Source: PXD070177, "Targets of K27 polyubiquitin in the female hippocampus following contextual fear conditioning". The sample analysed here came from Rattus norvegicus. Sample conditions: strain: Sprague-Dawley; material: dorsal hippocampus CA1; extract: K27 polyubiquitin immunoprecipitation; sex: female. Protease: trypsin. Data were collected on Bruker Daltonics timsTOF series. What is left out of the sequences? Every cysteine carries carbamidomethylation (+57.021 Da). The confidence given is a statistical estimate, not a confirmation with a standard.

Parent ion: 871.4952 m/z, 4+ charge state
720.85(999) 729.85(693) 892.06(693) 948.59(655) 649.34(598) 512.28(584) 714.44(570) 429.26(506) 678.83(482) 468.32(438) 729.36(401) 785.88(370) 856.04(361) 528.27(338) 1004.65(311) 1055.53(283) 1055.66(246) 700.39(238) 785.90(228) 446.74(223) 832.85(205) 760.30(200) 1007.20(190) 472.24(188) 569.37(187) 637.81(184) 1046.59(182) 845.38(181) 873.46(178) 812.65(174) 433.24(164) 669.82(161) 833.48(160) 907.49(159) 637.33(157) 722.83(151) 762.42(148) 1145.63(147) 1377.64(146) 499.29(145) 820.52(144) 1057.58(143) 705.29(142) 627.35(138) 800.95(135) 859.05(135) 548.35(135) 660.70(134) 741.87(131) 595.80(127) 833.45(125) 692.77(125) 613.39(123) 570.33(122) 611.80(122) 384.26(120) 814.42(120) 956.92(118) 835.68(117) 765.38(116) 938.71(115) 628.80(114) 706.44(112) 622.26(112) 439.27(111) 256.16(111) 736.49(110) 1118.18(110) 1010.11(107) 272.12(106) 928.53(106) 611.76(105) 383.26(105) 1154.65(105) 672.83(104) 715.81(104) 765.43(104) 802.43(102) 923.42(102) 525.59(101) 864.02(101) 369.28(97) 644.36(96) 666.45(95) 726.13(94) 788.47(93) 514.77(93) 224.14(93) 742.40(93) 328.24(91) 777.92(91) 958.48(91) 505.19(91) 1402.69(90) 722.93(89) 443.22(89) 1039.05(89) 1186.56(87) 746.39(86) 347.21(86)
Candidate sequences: {"LGTRAMVYYMSTTIIAAVLGVILVLAIHPGNPK": "strong"}
PTMs: none | Calculated mass: 3481.9557 Da | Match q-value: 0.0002 | Precursor neutral mass: 3481.952 Da | Residues the ladder does not order: L1-A5, M6-Y8, S11-T13, I14-A16, V18-L19, G20-L25, P29-K33
Annotated peaks: internal-IAA (256.16) | internal-LGVI (383.26) | b8²⁺ (446.74) | b5 (499.29) | y5 (512.28) | b9²⁺ (528.27) | b11-NH3²⁺ (628.80) | y6 (649.34) | b12-H2O²⁺ (678.83) | y14²⁺ (714.44) | b13-H2O²⁺ (729.36) | b13-NH3²⁺ (729.85) | y7 (762.42) | b14-H2O²⁺ (785.90) | y16²⁺ (820.52) | y8 (833.45) | y17²⁺ (856.04) | y20²⁺ (1004.65) | b9 (1055.53) | b10 (1186.56)